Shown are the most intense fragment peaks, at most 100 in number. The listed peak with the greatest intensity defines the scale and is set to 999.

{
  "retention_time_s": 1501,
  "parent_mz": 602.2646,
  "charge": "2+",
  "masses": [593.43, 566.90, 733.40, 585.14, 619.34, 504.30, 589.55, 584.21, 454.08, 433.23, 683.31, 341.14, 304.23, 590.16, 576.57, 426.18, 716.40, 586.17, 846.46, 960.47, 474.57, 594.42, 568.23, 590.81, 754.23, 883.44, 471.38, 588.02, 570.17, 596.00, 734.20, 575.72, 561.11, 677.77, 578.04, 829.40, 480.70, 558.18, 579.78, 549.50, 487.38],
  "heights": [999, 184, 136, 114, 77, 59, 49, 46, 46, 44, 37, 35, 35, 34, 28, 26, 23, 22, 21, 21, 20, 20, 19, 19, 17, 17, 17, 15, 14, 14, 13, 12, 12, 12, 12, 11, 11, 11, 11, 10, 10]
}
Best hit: QDNLNDAEER 0.99
Calculated mass: 1202.5164 Da
Bond coverage: 7 of 9
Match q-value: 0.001
Protein match: Myosin-6 (Myh6, Q02566)
Matched peaks:
y2 +ER: 304.23
y3 +E: 433.23
y4 +A: 504.30
y5 +D: 619.34
y6 +N: 733.40
y7 +L: 846.46
y8 +N: 960.47
b5: 585.14
y6-NH3: 716.40
b3-NH3: 341.14
b6-NH3: 683.31
p-H2O++: 593.43
b5 M+1: 586.17
y6 M+1: 734.20

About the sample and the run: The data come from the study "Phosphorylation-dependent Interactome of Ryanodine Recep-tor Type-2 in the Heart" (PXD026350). This sample is of Mus musculus origin. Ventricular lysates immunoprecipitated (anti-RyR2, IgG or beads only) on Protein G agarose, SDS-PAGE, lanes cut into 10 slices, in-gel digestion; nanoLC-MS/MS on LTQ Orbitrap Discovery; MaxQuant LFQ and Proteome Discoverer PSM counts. Recorded for this sample: material: heart ventricle lysate; treatment: IgG isotype control antibody. Peptides were produced with trypsin as the protease. The instrument was LTQ Orbitrap Discovery, and the fragmentation method was CID. Fragment masses are of low resolution, good to about 0.5 m/z.